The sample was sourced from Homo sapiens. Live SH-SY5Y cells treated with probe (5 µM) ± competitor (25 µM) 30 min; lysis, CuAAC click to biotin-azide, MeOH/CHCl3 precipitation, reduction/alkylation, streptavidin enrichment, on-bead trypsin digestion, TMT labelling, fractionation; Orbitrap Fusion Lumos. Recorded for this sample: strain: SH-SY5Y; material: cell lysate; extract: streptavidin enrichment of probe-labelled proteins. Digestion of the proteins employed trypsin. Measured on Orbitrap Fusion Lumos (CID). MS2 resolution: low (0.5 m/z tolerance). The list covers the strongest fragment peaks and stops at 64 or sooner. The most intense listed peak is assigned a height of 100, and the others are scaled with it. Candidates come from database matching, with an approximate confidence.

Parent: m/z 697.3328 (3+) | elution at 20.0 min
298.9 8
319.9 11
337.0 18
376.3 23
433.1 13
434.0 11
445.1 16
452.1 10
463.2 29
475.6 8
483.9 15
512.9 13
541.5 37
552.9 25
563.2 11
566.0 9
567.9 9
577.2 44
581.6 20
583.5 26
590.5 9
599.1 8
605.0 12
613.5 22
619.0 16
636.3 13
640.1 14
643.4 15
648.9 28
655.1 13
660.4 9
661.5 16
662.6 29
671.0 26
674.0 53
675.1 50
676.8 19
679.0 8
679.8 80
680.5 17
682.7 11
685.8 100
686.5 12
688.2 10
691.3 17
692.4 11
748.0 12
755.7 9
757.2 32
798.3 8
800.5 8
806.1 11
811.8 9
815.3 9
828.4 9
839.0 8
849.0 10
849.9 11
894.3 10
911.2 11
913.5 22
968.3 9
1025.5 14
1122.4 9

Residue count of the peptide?
Residues: 20.

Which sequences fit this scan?
#1 QHGEQLGGGGSGGGGYNNSK(+229.16)	0.99

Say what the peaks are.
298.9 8 ?
319.9 11 ?
337.0 18 ?
376.3 23 y1
433.1 13 ?
434.0 11 ?
445.1 16 ?
452.1 10 b4
463.2 29 y2
475.6 8 ?
483.9 15 ?
512.9 13 ?
541.5 37 ?
552.9 25 ?
563.2 11 ?
566.0 9 ?
567.9 9 ?
577.2 44 y3
581.6 20 ?
583.5 26 ?
590.5 9 b14++
599.1 8 ?
605.0 12 ?
613.5 22 ?
619.0 16 b15++
636.3 13 ?
640.1 14 ?
643.4 15 ?
648.9 28 ?
655.1 13 ?
660.4 9 ?
661.5 16 ?
662.6 29 ?
671.0 26 y13++
674.0 53 ?
675.1 50 ?
676.8 19 ?
679.0 8 ?
679.8 80 ?
680.5 17 ?
682.7 11 ?
685.8 100 ?
686.5 12 ?
688.2 10 ?
691.3 17 y4
692.4 11 ?
748.0 12 ?
755.7 9 y15++
757.2 32 b17++
798.3 8 ?
800.5 8 ?
806.1 11 ?
811.8 9 ?
815.3 9 ?
828.4 9 ?
839.0 8 ?
849.0 10 ?
849.9 11 ?
894.3 10 ?
911.2 11 y6
913.5 22 ?
968.3 9 y7
1025.5 14 y8
1122.4 9 b13

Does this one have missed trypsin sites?
No, none.

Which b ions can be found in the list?
b4, b13, b14, b15 and b17.

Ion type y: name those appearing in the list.
y1, y2, y3, y4, y6, y7, y8, y13 and y15.